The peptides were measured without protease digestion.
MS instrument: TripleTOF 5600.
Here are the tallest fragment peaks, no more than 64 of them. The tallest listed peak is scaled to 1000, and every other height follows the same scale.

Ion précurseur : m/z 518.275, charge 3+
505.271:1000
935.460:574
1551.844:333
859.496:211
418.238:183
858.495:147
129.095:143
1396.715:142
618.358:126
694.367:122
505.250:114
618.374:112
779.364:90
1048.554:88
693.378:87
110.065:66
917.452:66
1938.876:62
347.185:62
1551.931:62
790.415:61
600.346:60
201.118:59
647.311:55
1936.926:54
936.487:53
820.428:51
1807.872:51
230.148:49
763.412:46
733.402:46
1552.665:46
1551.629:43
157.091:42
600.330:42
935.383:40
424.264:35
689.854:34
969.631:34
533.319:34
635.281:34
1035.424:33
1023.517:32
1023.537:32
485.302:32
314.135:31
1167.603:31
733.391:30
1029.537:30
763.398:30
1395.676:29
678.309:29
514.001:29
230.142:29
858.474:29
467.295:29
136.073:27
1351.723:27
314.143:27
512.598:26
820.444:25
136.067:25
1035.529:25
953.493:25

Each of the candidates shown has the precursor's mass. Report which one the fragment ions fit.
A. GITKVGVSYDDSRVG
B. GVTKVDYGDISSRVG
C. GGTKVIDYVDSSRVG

B - GVTKVDYGDISSRVG.

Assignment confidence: very strong, 99%
Peaks accounted for:
136.073 → immonium Y
157.091 → b2
201.118 → y4-NH3++
230.148 → a3
418.238 → y4
467.295 → b5-H2O
485.302 → b5
505.271 → y5
512.598 → precursor-NH3+++
600.330 → b6
600.346 → y6-H2O
618.358 → y6
689.854 → b13++
733.391 → y7
763.398 → b7
790.415 → y8
820.428 → b8
917.452 → b9-H2O
935.460 → b9
953.493 → y9
1048.554 → b10
1167.603 → y11
1396.715 → y13